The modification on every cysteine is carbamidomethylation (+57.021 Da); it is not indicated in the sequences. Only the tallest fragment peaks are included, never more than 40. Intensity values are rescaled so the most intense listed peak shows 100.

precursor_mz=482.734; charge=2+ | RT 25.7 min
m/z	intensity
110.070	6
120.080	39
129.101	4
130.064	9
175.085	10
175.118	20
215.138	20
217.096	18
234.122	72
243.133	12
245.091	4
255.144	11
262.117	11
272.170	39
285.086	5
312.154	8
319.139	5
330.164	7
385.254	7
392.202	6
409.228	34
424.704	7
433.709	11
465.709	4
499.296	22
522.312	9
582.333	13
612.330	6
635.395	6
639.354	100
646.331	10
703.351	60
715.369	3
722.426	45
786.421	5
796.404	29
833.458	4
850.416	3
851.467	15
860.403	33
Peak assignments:
ion	m/z
y1	175.12
y2	272.17
y3	385.25
y4	499.30
y5	646.33
y6	703.35
y7	850.42
b2	262.12
b3	319.14
y2-NH3	255.14
y5-CH4SO	582.33
y6-CH4SO	639.35
y7-CH4SO	786.42
b2-NH3	245.09
a2	234.12
F immonium	120.08
ID: NFGM(+15.99)NLPR (firm)
Modifications: oxidation on M4; Formula: C41H65N13O12S; Calculated mass: 963.4596 Da; Share of listed intensity explained: 58%; Backbone bonds with an ion: 7 of 7; Protein: NLP/P60 protein (Fjoh_4966, A5FA04); Order not fixed by the main ion series: none

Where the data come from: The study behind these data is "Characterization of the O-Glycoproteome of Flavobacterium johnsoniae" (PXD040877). The analysed material came from Flavobacterium johnsoniae UW101. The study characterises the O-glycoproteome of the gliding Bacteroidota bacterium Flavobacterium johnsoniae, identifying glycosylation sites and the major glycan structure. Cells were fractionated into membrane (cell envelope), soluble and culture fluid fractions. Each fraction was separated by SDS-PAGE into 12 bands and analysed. Sample conditions: strain: UW101; material: soluble fraction; extract: SDS-PAGE gel bands, trypsin digest. Proteins were proteolysed with trypsin. The mass spectrometer used for acquisition was Orbitrap Fusion Lumos.